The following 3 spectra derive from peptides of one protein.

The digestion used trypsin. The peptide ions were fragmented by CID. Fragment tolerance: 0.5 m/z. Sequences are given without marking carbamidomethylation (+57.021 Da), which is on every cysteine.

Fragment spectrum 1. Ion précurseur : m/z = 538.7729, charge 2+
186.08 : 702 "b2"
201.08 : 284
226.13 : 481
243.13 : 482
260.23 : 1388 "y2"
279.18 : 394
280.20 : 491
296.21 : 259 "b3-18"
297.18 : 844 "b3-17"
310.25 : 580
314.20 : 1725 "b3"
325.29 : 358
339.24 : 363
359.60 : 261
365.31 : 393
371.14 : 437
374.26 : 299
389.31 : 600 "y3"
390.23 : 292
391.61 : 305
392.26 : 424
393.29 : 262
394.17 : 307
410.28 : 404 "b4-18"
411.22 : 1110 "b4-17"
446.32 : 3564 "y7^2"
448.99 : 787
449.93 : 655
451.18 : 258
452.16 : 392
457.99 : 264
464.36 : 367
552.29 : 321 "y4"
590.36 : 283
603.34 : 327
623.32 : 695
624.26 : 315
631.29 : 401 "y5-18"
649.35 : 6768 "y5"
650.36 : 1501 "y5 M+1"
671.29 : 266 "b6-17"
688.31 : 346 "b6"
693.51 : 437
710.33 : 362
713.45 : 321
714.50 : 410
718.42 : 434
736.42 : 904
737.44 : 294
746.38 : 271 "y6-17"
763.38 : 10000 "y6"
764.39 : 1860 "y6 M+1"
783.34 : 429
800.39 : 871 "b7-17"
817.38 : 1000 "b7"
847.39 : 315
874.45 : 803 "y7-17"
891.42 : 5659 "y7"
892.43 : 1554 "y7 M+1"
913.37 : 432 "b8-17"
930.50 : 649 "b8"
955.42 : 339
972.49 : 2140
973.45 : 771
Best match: NAQNPYELK - high

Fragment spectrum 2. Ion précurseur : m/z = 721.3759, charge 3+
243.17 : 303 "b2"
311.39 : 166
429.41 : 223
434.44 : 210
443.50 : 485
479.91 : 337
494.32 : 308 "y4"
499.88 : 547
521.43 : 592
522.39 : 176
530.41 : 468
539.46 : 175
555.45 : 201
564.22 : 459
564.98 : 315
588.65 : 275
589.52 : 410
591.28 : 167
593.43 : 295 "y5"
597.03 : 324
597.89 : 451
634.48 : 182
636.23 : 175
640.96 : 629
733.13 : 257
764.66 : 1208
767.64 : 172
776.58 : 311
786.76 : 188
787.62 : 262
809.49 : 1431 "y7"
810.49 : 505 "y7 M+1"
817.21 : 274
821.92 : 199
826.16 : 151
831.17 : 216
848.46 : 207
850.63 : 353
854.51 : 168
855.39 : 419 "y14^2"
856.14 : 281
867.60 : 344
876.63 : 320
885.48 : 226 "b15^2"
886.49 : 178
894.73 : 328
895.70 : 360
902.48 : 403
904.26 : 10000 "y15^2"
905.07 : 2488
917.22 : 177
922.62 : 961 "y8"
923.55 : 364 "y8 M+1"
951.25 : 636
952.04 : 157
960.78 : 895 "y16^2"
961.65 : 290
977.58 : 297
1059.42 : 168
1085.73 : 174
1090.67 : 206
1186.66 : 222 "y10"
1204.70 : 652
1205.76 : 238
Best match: ELIPHRDDTYLESVTVFK - high

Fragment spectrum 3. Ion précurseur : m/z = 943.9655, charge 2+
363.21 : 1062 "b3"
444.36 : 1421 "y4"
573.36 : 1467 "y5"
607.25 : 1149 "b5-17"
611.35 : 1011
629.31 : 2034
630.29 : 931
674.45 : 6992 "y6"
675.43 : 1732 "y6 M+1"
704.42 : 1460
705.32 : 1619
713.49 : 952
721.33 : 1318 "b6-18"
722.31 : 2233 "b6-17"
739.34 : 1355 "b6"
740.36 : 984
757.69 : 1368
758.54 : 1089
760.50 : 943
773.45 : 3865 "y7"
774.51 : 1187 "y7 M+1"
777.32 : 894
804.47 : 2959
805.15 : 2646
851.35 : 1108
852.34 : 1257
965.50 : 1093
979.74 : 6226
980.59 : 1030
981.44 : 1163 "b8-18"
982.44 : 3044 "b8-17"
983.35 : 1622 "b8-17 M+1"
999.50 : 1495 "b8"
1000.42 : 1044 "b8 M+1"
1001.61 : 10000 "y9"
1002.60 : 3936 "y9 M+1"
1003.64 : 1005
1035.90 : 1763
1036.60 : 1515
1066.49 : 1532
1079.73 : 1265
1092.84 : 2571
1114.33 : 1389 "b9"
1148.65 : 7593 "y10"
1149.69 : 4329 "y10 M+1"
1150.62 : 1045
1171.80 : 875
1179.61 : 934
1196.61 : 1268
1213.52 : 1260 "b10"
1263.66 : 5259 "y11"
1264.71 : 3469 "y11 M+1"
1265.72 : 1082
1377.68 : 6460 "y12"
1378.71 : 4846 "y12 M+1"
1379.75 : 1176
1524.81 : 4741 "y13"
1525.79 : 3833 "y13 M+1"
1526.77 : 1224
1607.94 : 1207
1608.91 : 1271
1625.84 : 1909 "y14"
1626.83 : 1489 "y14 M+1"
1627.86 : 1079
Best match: M[Oxidation]NTFNDFIDVTEALIK - high

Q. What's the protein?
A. Oligopeptidase B (B9G79_03490, A0A1Z3N5E9, Bdellovibrio bacteriovorus).

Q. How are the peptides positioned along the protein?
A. ELIPHRDDTYLESVTVFK (325-342), NAQNPYELK (363-371), MNTFNDFIDVTEALIK (519-534).

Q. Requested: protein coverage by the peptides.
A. 6% coverage, from 43 of 697 residues.